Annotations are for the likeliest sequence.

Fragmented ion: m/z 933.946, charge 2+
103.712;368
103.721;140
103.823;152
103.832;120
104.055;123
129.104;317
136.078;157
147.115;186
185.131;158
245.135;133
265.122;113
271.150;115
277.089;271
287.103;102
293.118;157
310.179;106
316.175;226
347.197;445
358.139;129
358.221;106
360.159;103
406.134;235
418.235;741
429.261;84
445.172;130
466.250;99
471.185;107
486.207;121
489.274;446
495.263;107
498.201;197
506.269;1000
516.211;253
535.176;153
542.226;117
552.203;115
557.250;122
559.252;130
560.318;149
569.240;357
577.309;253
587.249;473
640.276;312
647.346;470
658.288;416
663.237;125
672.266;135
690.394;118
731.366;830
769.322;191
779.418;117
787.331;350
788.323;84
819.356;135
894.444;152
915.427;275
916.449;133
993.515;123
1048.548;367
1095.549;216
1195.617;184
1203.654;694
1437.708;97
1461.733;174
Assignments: immonium M at 104.055; y(1)-H2O at 129.104; immonium Y at 136.078; y(1) at 147.115; y(2) at 310.179; b(4) at 486.207; y(4) at 495.263; b(5) at 557.250; y(5)-NH3 at 577.309; b(6) at 672.266; b(7) at 819.356; y(9) at 1048.548; y(10) at 1195.617
Top candidate: (pyro)-QMKDADFPEEVVNAYK - 0.90
Formula: C83H123N19O28S
Calculated mass: 1865.8506 Da
Share of listed intensity explained: 16%
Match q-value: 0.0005
Protein's organism: Brochothrix thermosphacta
Neutral mass: 1865.877 Da

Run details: Conditions of this sample: material: bacterial cells; medium: meat simulation medium; time: exponential growth phase. Protease for the digest: trypsin. The measurements used Q Exactive HF-X as the mass spectrometer and HCD for fragmentation.